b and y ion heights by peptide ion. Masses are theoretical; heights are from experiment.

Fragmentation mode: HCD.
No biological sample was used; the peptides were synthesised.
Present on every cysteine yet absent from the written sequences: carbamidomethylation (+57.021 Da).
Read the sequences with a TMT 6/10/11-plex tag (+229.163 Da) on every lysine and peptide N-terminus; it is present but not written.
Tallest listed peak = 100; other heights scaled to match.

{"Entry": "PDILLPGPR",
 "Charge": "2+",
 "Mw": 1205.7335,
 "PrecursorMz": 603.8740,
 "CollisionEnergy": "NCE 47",
 "mass_to_charge": [175.119,270.169,272.172,329.193,426.246,442.250,539.330,555.334,652.414,668.418,765.498,781.502,880.525,935.576],
 "relInt": [13,1,9,4,44,100,10,60,7,52,37,11,4,1],
 "ion": ["y1+","y5++","y2+","y3+","y4+","b2+","y5+","b3+","y6+","b4+","y7+","b5+","y8+","b7+"]}

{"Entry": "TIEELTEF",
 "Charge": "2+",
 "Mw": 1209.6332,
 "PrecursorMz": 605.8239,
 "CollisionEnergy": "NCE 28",
 "mass_to_charge": [166.086,295.129,396.177,444.302,573.345,702.387,815.471,916.519,1045.562],
 "relInt": [40,16,9,8,25,100,80,54,28],
 "ion": ["y1+","y2+","y3+","b2+","b3+","b4+","b5+","b6+","b7+"]}

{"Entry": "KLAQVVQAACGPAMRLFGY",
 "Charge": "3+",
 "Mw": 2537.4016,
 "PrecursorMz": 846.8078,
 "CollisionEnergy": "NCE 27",
 "mass_to_charge": [450.308,499.842,549.376,613.405,648.924,655.356,684.442,764.458,792.968,954.487,1011.508,1020.584,1097.745,1171.539,1242.576,1313.613,1441.672],
 "relInt": [12,62,88,100,88,12,88,38,38,25,50,12,12,38,25,38,25],
 "ion": ["b4++","b5++","b6++","b7++","b8++","y5+","b9++","b10++","b11++","y8+","y9+","b15++","b6+","y10+","y11+","y12+","y13+"]}

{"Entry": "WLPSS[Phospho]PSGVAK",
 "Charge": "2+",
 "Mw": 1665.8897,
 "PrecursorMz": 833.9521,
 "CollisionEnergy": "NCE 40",
 "mass_to_charge": [376.276,416.250,447.313,529.334,546.381,603.403,626.386,690.435,713.418,787.488],
 "relInt": [42,100,30,49,5,13,2,4,2,25],
 "ion": ["y1+","b1+","y2+","b2+","y3+","y4+","b3+","y5+","b4+","y6+"]}

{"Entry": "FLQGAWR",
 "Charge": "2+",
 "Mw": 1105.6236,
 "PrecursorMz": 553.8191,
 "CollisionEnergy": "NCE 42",
 "mass_to_charge": [175.119,361.198,377.239,432.235,489.257,490.323,617.315,618.381,675.403,730.399,746.440],
 "relInt": [100,11,60,3,16,42,13,34,84,31,52],
 "ion": ["y1+","y2+","b1+","y3+","y4+","b2+","y5+","b3+","b4+","y6+","b5+"]}

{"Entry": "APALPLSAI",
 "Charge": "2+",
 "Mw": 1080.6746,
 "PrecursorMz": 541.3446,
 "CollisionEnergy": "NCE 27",
 "mass_to_charge": [132.102,203.139,290.171,301.207,469.297,500.308,582.381,792.518,879.550,950.587],
 "relInt": [5,10,6,2,5,11,100,15,8,3],
 "ion": ["y1+","y2+","y3+","b1+","b3+","y5+","b4+","b6+","b7+","b8+"]}

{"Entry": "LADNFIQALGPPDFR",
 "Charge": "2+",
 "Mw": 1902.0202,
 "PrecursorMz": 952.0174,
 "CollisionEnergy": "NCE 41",
 "mass_to_charge": [175.119,322.187,343.254,414.291,437.214,529.318,534.267,631.320,643.361,688.341,790.430,801.425,872.462,903.514,1000.521,1031.572,1102.609,1113.605,1215.693,1260.674,1272.715,1374.716,1489.743,1560.781],
 "relInt": [22,100,26,12,1,37,2,9,27,9,30,4,5,13,4,13,6,4,2,2,1,8,2,3],
 "ion": ["y1+","y2+","b1+","b2+","y3+","b3+","y4+","y5+","b4+","y6+","b5+","y7+","y8+","b6+","y9+","b7+","b8+","y10+","b9+","y11+","b10+","y12+","y13+","y14+"]}

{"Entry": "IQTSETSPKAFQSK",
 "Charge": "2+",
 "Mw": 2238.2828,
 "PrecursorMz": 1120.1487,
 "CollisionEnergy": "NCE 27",
 "mass_to_charge": [343.254,376.276,463.308,471.313,572.361,591.366,659.393,675.911,726.435,738.435,788.435,809.472,884.996,888.998,889.483,949.025,976.515,1263.782,1350.815],
 "relInt": [92,50,51,63,50,33,20,25,39,43,93,30,17,50,100,53,90,77,22],
 "ion": ["b1+","y1+","y2+","b2+","b3+","y3+","b4+","y8++","y9++","y4+","b5+","y5+","y12++","b12++","b6+","y13++","b7+","y7+","y8+"]}

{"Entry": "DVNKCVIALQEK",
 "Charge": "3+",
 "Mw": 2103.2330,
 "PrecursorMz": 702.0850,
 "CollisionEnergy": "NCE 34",
 "mass_to_charge": [317.192,345.197,376.276,458.287,505.318,538.302,558.308,587.836,633.377,644.378,679.897,736.439,746.461,800.468,817.498,830.995,864.990,880.529,930.582,1174.665],
 "relInt": [5,56,87,16,31,55,8,100,59,95,88,31,40,21,49,7,11,13,21,8],
 "ion": ["y3++","b1+","y1+","b4++","y2+","b5++","b3+","b6++","y3+","b7++","b8++","b9++","y4+","b10++","y5+","y10++","b11++","y11++","y6+","b6+"]}

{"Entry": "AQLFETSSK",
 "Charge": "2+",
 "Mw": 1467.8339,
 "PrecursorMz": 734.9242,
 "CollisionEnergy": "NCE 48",
 "mass_to_charge": [301.207,376.276,429.266,463.308,542.350,550.340,651.387,689.418,780.430,818.461,919.509,927.498,1040.583],
 "relInt": [83,19,100,13,34,12,10,15,3,9,3,4,3],
 "ion": ["b1+","y1+","b2+","y2+","b3+","y3+","y4+","b4+","y5+","b5+","b6+","y6+","y7+"]}